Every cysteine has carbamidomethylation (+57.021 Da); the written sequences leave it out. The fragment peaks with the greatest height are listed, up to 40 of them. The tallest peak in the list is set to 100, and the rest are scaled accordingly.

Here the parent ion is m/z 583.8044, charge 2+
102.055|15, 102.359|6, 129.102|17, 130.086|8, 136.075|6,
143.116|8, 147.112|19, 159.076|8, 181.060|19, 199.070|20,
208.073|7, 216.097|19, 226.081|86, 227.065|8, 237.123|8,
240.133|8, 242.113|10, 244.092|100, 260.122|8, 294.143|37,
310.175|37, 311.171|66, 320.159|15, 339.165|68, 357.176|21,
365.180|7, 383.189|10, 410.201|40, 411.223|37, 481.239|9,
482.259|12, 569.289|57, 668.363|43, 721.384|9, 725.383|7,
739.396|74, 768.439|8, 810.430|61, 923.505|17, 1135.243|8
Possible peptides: {"ENLAAVSATYK": "99%"}
PTMs: none
Precursor mass error: -3.1 ppm
Neutral mass: 1165.594 Da
Specificity: one end was not made by the enzyme
Order not shown by the fragments: E1-N2
Peak labels: {"102.055": "a(1)", "129.102": "y(1)-H2O", "130.086": "y(1)-NH3", "136.075": "imm. Y", "147.112": "y(1)", "159.076": "internal SA", "216.097": "a(2)", "226.081": "b(2)-H2O", "227.065": "b(2)-NH3", "242.113": "internal SAT-H2O", "244.092": "b(2)", "260.122": "internal SAT", "310.175": "y(2)", "339.165": "b(3)-H2O", "357.176": "b(3)", "410.201": "b(4)-H2O", "411.223": "y(3)", "481.239": "b(5)-H2O", "482.259": "y(4)", "569.289": "y(5)", "668.363": "y(6)", "721.384": "y(7)-H2O", "739.396": "y(7)", "810.430": "y(8)"}

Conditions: The protease used was trypsin. Mass spectrometer Q Exactive, fragmentation HCD.